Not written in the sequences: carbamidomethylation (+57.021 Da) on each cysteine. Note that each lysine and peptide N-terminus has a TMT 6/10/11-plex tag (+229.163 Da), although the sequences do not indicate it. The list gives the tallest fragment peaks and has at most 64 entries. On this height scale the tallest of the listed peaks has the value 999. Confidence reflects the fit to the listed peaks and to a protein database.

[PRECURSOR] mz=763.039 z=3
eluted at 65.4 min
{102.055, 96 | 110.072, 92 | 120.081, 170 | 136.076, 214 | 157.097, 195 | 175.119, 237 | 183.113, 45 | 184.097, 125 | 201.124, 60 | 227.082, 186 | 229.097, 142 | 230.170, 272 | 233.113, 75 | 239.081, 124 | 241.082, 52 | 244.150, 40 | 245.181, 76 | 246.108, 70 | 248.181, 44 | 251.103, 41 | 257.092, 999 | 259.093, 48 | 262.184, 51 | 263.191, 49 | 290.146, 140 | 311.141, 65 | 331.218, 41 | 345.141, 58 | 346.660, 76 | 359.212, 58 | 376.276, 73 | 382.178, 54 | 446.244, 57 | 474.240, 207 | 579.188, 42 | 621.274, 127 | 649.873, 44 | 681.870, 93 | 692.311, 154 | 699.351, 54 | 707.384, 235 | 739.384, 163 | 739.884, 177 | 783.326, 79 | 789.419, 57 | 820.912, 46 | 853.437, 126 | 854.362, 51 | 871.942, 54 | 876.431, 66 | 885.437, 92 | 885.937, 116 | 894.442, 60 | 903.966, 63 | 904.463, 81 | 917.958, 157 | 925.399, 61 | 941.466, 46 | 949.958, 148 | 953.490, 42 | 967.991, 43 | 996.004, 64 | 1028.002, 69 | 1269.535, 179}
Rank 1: EDM(+15.99)AALEKDYEEVGVD (0.99)
Elemental formula: C92[13C]8H157N19[15N]2O37S | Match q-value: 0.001 | Observed mass: 2286.095 Da
Peak identities:
intact tag: 230.170
imm(Y): 136.076
b2: 474.240
b9 2+ iso1: 739.884
b9 2+: 739.384
b4: 692.311
b12 2+: 949.958
b3: 621.274
b11 2+ iso1: 885.937
imm(E): 102.055
b8 2+: 681.870
b11 2+: 885.437
y2: 233.113
b14 2+: 1028.002
b6: 876.431
b1: 359.212
a2: 446.244
b5-CH4SO: 699.351
b10 2+: 820.912
a1: 331.218

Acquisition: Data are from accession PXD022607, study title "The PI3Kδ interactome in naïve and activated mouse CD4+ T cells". The sample was taken from Mus musculus. Affinity purification of biotin-tagged PI3K p110δ from primary mouse CD4+ T cells, compared with control purifications from BirA-only mice, identifies the p110δ interactome. Purifications from unstimulated and TCR-stimulated cells were compared, and the interactome of naïve CD4+ T cells was compared with that of IL-2-expanded T cell blasts. Three independent experiments were TMT10plex-labelled and pooled. Digestion was done with trypsin. MS/MS on Q Exactive Plus, fragmentation by HCD.